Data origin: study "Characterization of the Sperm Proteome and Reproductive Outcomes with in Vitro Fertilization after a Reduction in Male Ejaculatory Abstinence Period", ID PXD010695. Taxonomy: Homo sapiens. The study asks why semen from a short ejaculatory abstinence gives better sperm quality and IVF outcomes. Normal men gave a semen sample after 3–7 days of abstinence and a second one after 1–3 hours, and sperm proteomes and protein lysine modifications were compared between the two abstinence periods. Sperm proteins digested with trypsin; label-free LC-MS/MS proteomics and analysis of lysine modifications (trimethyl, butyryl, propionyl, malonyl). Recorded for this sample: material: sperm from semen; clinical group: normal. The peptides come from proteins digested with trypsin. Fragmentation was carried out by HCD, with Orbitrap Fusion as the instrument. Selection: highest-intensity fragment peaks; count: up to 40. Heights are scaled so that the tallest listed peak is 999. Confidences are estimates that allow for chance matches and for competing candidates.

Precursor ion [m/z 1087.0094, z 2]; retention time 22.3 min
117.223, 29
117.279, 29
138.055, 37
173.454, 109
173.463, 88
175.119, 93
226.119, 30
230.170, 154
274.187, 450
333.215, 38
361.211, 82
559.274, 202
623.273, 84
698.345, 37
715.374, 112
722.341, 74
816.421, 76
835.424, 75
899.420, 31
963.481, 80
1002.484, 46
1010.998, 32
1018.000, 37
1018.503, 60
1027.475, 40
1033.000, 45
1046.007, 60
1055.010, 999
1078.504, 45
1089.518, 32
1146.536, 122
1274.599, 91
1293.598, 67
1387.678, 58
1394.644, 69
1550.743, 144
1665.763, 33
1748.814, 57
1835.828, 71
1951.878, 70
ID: [TMT6plex]-MM[Oxidation]DYLQGSGETPQTDVR - very likely; [TMT6plex]-M[Oxidation]MDYLQGSGETPQTDVR - long shot
Elemental formula: C87[13C]4H146N23[15N]O33S2
Precursor mass error: +0.6 ppm
Bond coverage: 12 of 16
Protein match: Neutral alpha-glucosidase AB (GANAB, Q14697)
Order not fixed by the main ion series: G9-E10, P12-D15
Explained peaks (first sequence): 175.119 [y1], 230.170 [tag ion], 274.187 [y2], 333.215 [a1], 361.211 [b1], 559.274 [b3-CH4SO], 623.273 [b3], 698.345 [y6-NH3], 715.374 [y6], 722.341 [b4-CH4SO], 816.421 [y7], 835.424 [b5-CH4SO], 899.420 [b5], 963.481 [b6-CH4SO], 1002.484 [y9], 1027.475 [b6], 1055.010 [p-CH4SO^2], 1078.504 [p-NH3^2], 1089.518 [y10], 1146.536 [y11], 1274.599 [y12], 1293.598 [b10-CH4SO], 1387.678 [y13], 1394.644 [b11-CH4SO], 1550.743 [y14], 1665.763 [y15], 1748.814 [y16-CH4SO], 1835.828 [b15-CH4SO]